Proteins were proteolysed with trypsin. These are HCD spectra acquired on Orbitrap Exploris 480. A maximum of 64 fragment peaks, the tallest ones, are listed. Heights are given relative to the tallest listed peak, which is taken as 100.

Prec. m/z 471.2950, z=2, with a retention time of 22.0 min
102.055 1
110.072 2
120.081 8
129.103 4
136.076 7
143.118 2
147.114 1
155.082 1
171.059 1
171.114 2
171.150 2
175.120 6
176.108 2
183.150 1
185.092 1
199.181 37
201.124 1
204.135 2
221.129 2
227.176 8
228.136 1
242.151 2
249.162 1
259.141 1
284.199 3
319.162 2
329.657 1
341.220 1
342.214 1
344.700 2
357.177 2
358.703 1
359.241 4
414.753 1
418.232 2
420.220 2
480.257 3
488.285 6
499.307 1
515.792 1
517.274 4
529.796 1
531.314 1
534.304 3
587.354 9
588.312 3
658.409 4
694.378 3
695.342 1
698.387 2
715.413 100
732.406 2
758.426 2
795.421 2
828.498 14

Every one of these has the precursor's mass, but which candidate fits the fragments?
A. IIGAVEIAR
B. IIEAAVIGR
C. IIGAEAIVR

The answer is A.

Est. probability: 0.99
Fragment ions: 715.413 y7; 199.181 a2; 828.498 y8; 587.354 y5; 227.176 b2; 175.120 y1; 488.285 y4; 359.241 y3; 284.199 b3; 357.177 int GAVE; 143.118 int IG-CO; 171.114 int IG; 698.387 y7-NH3; 242.151 int IGA; 228.136 int GAV; 341.220 int IGAV; 414.753 y8++; 342.214 y3-NH3; 102.055 imm E
Probable co-eluting peptide: FTYIVDGK, 2+, precursor 471.75. Ions: 147.114 y1; 204.135 y2; 319.162 y3; 418.232 y4; 531.314 y5; 694.378 y6